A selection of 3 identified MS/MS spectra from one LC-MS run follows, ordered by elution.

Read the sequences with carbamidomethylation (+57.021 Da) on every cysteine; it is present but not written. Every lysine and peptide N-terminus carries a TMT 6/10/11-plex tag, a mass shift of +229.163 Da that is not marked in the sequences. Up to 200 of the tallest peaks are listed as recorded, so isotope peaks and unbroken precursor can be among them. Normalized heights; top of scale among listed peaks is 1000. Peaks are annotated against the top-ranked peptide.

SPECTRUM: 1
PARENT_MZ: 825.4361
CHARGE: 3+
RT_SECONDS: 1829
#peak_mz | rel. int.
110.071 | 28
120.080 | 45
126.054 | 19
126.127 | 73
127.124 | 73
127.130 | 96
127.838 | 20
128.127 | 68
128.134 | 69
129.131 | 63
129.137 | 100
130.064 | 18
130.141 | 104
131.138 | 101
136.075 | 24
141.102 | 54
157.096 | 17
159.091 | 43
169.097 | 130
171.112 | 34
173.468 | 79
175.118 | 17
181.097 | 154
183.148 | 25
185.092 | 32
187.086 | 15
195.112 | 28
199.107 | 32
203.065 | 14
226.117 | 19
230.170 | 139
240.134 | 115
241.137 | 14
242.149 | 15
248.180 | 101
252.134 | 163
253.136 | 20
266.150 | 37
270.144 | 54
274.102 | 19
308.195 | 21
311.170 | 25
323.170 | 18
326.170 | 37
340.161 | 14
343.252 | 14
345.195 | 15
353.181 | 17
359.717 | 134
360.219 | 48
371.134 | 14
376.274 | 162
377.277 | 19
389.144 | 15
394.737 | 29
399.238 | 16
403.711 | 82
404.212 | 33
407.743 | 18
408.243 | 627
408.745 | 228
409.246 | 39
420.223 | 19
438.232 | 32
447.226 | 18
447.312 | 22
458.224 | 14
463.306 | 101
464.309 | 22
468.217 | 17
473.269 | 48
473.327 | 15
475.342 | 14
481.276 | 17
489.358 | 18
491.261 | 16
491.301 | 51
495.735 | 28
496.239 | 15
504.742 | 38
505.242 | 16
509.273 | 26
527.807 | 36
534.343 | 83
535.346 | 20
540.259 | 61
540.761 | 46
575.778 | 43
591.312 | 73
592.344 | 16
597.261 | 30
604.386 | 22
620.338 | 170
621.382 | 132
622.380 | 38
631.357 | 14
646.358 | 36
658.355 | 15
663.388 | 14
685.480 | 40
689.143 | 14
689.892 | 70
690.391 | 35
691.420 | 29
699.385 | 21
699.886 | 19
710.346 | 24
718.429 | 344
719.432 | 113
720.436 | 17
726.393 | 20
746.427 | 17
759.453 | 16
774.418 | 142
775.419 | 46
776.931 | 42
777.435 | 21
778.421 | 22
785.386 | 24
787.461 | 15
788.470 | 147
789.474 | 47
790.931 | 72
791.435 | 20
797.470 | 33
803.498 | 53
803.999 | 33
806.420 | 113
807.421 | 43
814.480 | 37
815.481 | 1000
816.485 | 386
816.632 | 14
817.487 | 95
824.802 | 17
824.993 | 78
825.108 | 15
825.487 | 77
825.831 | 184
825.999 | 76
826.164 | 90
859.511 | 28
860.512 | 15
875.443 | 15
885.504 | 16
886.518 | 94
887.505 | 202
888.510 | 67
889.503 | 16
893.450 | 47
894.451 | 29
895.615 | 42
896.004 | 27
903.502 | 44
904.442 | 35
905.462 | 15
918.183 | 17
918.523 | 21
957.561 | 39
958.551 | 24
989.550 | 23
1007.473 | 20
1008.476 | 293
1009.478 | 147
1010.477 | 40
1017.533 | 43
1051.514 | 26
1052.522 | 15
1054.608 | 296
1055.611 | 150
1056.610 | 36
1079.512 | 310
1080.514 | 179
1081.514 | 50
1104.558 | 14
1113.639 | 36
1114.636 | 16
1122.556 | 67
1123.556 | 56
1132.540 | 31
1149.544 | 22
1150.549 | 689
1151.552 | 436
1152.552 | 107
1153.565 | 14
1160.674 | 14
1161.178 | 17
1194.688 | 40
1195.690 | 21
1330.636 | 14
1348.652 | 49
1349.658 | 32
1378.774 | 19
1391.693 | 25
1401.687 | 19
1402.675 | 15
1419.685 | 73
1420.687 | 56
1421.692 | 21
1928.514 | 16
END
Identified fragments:
m/z 376.274: y1
m/z 463.306: y2
m/z 534.343: y3
m/z 621.382: y4
m/z 718.429: y5
m/z 359.717: y5++
m/z 815.481: y6
m/z 408.243: y6++
m/z 886.518: y7
m/z 957.561: y8
m/z 1054.608: y9
m/z 527.807: y9++
m/z 790.931: y15++
m/z 473.269: b2
m/z 620.338: b3
m/z 806.420: b4
m/z 893.450: b5
m/z 1008.476: b6
m/z 1079.512: b7
m/z 1150.549: b8
m/z 1348.652: b10
m/z 1419.685: b11
m/z 797.470: y6-H2O
m/z 399.238: y6-H2O++
m/z 875.443: b5-H2O
m/z 1132.540: b8-H2O
m/z 1330.636: b10-H2O
m/z 1401.687: b11-H2O
m/z 592.344: a3
m/z 778.421: a4
m/z 1051.514: a7
m/z 1122.556: a8
m/z 1391.693: a11
m/z 141.102: internal AP-CO
m/z 157.096: internal PS-CO
m/z 169.097: internal AP
m/z 171.112: internal PT-CO
m/z 181.097: internal PT-H2O
m/z 185.092: internal PS
m/z 195.112: internal PP
m/z 199.107: internal PT
m/z 203.065: internal SD
m/z 240.134: internal AAP
m/z 252.134: internal APT-H2O
m/z 266.150: internal APP
m/z 270.144: internal APT
m/z 274.102: internal SDA
m/z 311.170: internal APAA
m/z 353.181: internal APPS
m/z 371.134: internal WSD-H2O
m/z 389.144: internal WSD
m/z 438.232: internal PTAPA
m/z 509.273: internal PTAPAA
m/z 120.080: imm F
m/z 159.091: imm W
m/z 230.170: intact tag
m/z 126.127: tag reporter
m/z 127.124: tag reporter
m/z 127.130: tag reporter
m/z 128.127: tag reporter
m/z 128.134: tag reporter
m/z 129.131: tag reporter
m/z 129.137: tag reporter
m/z 130.141: tag reporter
m/z 131.138: tag reporter
m/z 241.137: internal AAP 13C
m/z 253.136: internal APT-H2O 13C
m/z 360.219: y5++ 13C
m/z 377.277: y1 13C
m/z 408.745: y6++ 13C
m/z 409.246: y6++ 13C2
m/z 464.309: y2 13C
m/z 535.346: y3 13C
m/z 622.380: y4 13C
m/z 719.432: y5 13C
m/z 720.436: y5 13C2
m/z 791.435: y15++ 13C
m/z 807.421: b4 13C
m/z 816.485: y6 13C
m/z 817.487: y6 13C2
m/z 894.451: b5 13C
m/z 1009.478: b6 13C
m/z 1010.477: b6 13C2
m/z 1052.522: a7 13C
m/z 1055.611: y9 13C
m/z 1056.610: y9 13C2
m/z 1080.514: b7 13C
m/z 1081.514: b7 13C2
m/z 1123.556: a8 13C
m/z 1151.552: b8 13C
m/z 1152.552: b8 13C2
m/z 1153.565: b8 13C3
m/z 1349.658: b10 13C
m/z 1420.687: b11 13C
m/z 1421.692: b11 13C2
Suggested sequence: GWFWSDAAPTAPAAPPSASK with an M+1 precursor
Confidence: firm, 99%
Close rivals: none in contention
Molecular formula: C110[13C]8H171N25[15N]2O31

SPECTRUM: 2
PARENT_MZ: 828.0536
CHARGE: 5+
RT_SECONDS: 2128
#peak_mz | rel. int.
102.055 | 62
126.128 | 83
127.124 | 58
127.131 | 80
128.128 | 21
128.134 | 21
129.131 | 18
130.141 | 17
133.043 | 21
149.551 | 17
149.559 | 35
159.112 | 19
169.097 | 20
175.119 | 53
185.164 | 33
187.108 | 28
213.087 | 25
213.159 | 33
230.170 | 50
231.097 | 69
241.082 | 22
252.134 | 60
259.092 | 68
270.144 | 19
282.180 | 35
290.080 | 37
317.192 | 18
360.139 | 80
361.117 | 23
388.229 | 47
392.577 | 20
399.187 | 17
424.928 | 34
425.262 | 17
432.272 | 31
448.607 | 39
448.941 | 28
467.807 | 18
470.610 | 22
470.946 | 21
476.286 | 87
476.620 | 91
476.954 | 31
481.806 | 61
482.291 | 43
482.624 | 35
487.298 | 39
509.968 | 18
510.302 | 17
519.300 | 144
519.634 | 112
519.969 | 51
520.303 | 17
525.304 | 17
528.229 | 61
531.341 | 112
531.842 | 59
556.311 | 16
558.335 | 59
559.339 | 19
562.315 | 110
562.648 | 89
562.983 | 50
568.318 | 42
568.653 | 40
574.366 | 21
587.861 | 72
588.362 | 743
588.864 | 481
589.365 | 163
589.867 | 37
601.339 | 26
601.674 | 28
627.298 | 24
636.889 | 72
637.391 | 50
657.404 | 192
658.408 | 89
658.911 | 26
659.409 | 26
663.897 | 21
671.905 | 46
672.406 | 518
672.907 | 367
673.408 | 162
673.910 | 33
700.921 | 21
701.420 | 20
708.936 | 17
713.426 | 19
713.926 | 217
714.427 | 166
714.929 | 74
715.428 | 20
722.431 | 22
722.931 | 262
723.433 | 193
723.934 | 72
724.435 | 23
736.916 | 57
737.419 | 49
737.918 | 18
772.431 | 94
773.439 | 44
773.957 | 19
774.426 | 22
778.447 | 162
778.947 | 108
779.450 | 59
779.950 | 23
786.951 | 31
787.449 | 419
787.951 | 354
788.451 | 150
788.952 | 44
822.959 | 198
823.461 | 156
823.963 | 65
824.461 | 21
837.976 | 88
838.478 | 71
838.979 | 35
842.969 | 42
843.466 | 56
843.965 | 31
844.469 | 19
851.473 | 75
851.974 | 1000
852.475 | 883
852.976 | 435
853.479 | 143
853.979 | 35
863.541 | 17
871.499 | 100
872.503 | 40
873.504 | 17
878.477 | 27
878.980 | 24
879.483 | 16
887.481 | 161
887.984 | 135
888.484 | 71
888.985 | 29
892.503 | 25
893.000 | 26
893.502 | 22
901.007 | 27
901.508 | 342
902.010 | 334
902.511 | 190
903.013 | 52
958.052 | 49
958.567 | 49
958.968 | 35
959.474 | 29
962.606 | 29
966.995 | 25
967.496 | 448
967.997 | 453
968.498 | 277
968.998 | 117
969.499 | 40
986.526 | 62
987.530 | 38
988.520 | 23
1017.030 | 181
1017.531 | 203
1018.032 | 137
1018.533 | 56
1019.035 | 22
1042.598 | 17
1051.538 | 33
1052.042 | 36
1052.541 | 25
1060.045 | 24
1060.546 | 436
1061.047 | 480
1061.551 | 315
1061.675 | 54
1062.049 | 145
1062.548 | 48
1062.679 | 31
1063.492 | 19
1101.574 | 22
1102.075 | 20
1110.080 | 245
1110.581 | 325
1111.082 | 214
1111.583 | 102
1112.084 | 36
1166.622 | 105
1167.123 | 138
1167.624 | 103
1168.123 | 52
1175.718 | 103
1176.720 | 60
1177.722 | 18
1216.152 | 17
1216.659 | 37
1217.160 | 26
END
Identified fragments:
m/z 175.119: y1
m/z 317.192: y3
m/z 388.229: y4
m/z 487.298: y5
m/z 558.335: y6
m/z 657.404: y7
m/z 772.431: y8
m/z 871.499: y9
m/z 986.526: y10
m/z 736.916: y12++
m/z 822.959: y14++
m/z 887.481: y15++
m/z 967.496: y16++
m/z 1017.030: y17++
m/z 1060.546: y18++
m/z 1110.080: y19++
m/z 1166.622: y20++
m/z 1216.152: y21++
m/z 863.541: b3
m/z 432.272: b3++
m/z 962.606: b4
m/z 481.806: b4++
m/z 1061.675: b5
m/z 531.341: b5++
m/z 1175.718: b6
m/z 588.362: b6++
m/z 636.889: b7++
m/z 672.406: b8++
m/z 722.931: b9++
m/z 787.449: b10++
m/z 851.974: b11++
m/z 901.508: b12++
m/z 958.052: b13++
m/z 878.477: y15-H2O++
m/z 1051.538: y18-H2O++
m/z 1101.574: y19-NH3++
m/z 663.897: b8-NH3++
m/z 713.926: b9-H2O++
m/z 778.447: b10-H2O++
m/z 842.969: b11-H2O++
m/z 843.466: b11-NH3++
m/z 892.503: b12-H2O++
m/z 159.112: internal VS-CO
m/z 169.097: internal PA
m/z 185.164: internal VI-CO
m/z 187.108: internal VS
m/z 213.087: internal TE-H2O
m/z 213.159: internal VI
m/z 231.097: internal TE
m/z 241.082: internal EE-H2O
m/z 252.134: internal PAT-H2O
m/z 259.092: internal EE
m/z 270.144: internal PAT
m/z 290.080: internal CE
m/z 360.139: internal TEE
m/z 361.117: internal CEA
m/z 399.187: internal PATE
m/z 528.229: internal PATEE
m/z 627.298: internal PATEEV
m/z 102.055: imm E
m/z 133.043: imm C(cam)
m/z 230.170: intact tag
m/z 126.128: tag reporter
m/z 127.124: tag reporter
m/z 127.131: tag reporter
m/z 128.128: tag reporter
m/z 128.134: tag reporter
m/z 129.131: tag reporter
m/z 130.141: tag reporter
m/z 531.842: b5++ 13C
m/z 559.339: y6 13C
m/z 588.864: b6++ 13C
m/z 589.365: b6++ 13C2
m/z 589.867: b6++ 13C3
m/z 637.391: b7++ 13C
m/z 658.408: y7 13C
m/z 659.409: y7 13C2
m/z 672.907: b8++ 13C
m/z 673.408: b8++ 13C2
m/z 673.910: b8++ 13C3
m/z 714.427: b9-H2O++ 13C
m/z 714.929: b9-H2O++ 13C2
m/z 715.428: b9-H2O++ 13C3
m/z 723.433: b9++ 13C
m/z 723.934: b9++ 13C2
m/z 724.435: b9++ 13C3
m/z 737.419: y12++ 13C
m/z 737.918: y12++ 13C2
m/z 773.439: y8 13C
m/z 778.947: b10-H2O++ 13C
m/z 779.450: b10-H2O++ 13C2
m/z 779.950: b10-H2O++ 13C3
m/z 787.951: b10++ 13C
m/z 788.451: b10++ 13C2
m/z 788.952: b10++ 13C3
m/z 823.461: y14++ 13C
m/z 823.963: y14++ 13C2
m/z 824.461: y14++ 13C3
m/z 843.965: b11-NH3++ 13C
m/z 844.469: b11-NH3++ 13C2
m/z 852.475: b11++ 13C
m/z 852.976: b11++ 13C2
m/z 853.479: b11++ 13C3
m/z 872.503: y9 13C
m/z 873.504: y9 13C2
m/z 878.980: y15-H2O++ 13C
m/z 879.483: y15-H2O++ 13C2
m/z 887.984: y15++ 13C
m/z 888.484: y15++ 13C2
m/z 888.985: y15++ 13C3
m/z 893.000: b12-H2O++ 13C
m/z 893.502: b12-H2O++ 13C2
m/z 902.010: b12++ 13C
m/z 902.511: b12++ 13C2
m/z 903.013: b12++ 13C3
m/z 967.997: y16++ 13C
m/z 968.498: y16++ 13C2
m/z 968.998: y16++ 13C3
m/z 987.530: y10 13C
m/z 1017.531: y17++ 13C
m/z 1018.032: y17++ 13C2
m/z 1018.533: y17++ 13C3
m/z 1052.042: y18-H2O++ 13C
m/z 1052.541: y18-H2O++ 13C2
m/z 1061.047: y18++ 13C
m/z 1061.551: y18++ 13C2
m/z 1062.049: y18++ 13C3
m/z 1062.679: b5 13C
m/z 1102.075: y19-NH3++ 13C
m/z 1110.581: y19++ 13C
m/z 1111.082: y19++ 13C2
m/z 1111.583: y19++ 13C3
m/z 1167.123: y20++ 13C
m/z 1167.624: y20++ 13C2
m/z 1168.123: y20++ 13C3
m/z 1176.720: b6 13C
m/z 1177.722: b6 13C2
m/z 1216.659: y21++ 13C
m/z 1217.160: y21++ 13C2
Suggested sequence: KFEVVNPATEEVIVSVCEATEKDVDVAVAAAR with an M+3 precursor
Confidence: firm, 98%
Close rivals: none in contention
Molecular formula: C173[13C]12H305N42[15N]3O58S

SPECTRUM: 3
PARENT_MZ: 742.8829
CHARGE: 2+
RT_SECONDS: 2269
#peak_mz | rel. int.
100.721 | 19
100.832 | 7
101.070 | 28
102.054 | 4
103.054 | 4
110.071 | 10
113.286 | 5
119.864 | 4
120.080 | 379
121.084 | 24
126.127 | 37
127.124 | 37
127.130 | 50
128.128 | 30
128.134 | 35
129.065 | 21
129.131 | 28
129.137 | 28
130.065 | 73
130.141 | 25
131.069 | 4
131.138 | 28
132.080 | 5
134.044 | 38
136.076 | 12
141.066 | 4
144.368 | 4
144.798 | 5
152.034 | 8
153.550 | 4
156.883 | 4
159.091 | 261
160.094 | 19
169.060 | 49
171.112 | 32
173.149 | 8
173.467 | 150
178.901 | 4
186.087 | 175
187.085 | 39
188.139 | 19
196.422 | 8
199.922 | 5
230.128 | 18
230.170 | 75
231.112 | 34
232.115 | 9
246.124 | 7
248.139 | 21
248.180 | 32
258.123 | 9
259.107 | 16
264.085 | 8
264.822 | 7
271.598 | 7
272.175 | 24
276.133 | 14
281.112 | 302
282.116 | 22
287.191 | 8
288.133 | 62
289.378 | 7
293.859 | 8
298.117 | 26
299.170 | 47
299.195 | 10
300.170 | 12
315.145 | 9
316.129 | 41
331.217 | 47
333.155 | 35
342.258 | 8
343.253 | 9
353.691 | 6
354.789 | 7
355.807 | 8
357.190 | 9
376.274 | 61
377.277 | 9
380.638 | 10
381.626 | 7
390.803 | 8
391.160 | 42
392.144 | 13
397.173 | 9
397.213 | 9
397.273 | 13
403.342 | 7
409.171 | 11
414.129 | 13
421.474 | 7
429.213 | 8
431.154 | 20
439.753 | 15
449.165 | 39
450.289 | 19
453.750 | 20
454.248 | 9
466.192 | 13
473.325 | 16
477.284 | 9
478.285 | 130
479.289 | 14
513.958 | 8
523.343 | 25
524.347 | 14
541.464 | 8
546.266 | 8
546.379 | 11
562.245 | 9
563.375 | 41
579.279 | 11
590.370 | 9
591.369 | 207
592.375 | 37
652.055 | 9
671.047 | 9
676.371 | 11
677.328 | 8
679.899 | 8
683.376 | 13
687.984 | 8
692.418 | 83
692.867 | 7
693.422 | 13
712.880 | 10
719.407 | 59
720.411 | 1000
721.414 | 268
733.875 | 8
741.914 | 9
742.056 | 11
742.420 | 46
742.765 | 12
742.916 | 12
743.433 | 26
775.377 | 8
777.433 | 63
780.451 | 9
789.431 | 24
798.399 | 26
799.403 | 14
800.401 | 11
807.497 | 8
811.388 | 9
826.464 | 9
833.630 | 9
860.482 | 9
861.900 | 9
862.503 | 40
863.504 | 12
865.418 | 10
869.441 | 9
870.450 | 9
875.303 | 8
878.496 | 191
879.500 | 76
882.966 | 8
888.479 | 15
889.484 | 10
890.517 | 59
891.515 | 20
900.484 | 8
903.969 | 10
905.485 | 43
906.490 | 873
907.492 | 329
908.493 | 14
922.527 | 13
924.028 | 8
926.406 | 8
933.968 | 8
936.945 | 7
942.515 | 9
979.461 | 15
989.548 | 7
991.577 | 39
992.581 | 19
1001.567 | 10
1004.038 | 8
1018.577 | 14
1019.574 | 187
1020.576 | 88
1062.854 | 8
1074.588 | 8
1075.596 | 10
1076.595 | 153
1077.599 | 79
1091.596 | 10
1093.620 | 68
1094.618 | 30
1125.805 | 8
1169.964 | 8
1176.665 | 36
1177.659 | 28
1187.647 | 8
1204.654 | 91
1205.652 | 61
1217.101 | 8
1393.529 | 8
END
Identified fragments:
m/z 134.044: y1
m/z 281.112: y2
m/z 409.171: y3
m/z 466.192: y4
m/z 579.279: y5
m/z 331.217: b1
m/z 478.285: b2
m/z 591.369: b3
m/z 720.411: b4
m/z 906.490: b5
m/z 1019.574: b6
m/z 1076.595: b7
m/z 1204.654: b8
m/z 391.160: y3-H2O
m/z 392.144: y3-NH3
m/z 449.165: y4-NH3
m/z 562.245: y5-NH3
m/z 888.479: b5-H2O
m/z 1001.567: b6-H2O
m/z 450.289: a2
m/z 563.375: a3
m/z 692.418: a4
m/z 878.496: a5
m/z 991.577: a6
m/z 1176.665: a8
m/z 733.875: precursor-H2O++
m/z 171.112: internal IG
m/z 186.087: internal GQ
m/z 248.139: internal QF-CO
m/z 272.175: internal WI-CO
m/z 276.133: internal QF
m/z 288.133: internal EW-CO
m/z 298.117: internal EW-H2O
m/z 299.170: internal IGQ
m/z 300.170: internal WI
m/z 316.129: internal EW
m/z 333.155: internal GQF
m/z 357.190: internal WIG
m/z 429.213: internal IEW
m/z 101.070: imm Q
m/z 102.054: imm E
m/z 120.080: imm F
m/z 159.091: imm W
m/z 230.170: intact tag
m/z 126.127: tag reporter
m/z 127.124: tag reporter
m/z 127.130: tag reporter
m/z 128.128: tag reporter
m/z 128.134: tag reporter
m/z 129.131: tag reporter
m/z 129.137: tag reporter
m/z 130.141: tag reporter
m/z 131.138: tag reporter
m/z 121.084: imm F 13C
m/z 160.094: imm W 13C
m/z 282.116: y2 13C
m/z 479.289: b2 13C
m/z 592.375: b3 13C
m/z 693.422: a4 13C
m/z 721.414: b4 13C
m/z 879.500: a5 13C
m/z 889.484: b5-H2O 13C
m/z 907.492: b5 13C
m/z 908.493: b5 13C2
m/z 992.581: a6 13C
m/z 1020.576: b6 13C
m/z 1077.599: b7 13C
m/z 1177.659: a8 13C
m/z 1205.652: b8 13C
Suggested sequence: TFIEWIGQFD
Confidence: firm, 99%
Close rivals: none in contention
Molecular formula: C69[13C]4H102N13[15N]O19 | Peptide ends: one end was not made by the enzyme

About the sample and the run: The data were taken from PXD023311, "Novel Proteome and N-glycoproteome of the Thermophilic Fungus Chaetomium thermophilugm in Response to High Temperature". The sample comes from Thermochaetoides thermophila. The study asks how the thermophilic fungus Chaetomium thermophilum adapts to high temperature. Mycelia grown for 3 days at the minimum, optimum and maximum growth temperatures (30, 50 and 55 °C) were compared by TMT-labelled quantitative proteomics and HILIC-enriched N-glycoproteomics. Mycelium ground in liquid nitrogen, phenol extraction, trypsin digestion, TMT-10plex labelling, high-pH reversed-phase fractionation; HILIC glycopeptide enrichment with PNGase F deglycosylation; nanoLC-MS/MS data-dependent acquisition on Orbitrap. Sample conditions: strain: CGMCC 3.17990; material: mycelium; medium: CCM medium; time: 3 days growth; temperature: 30, 50 and 55 °C mixed in one TMT set; fraction: 17. Cleaved with trypsin. MS/MS on Q Exactive Plus, fragmentation by HCD.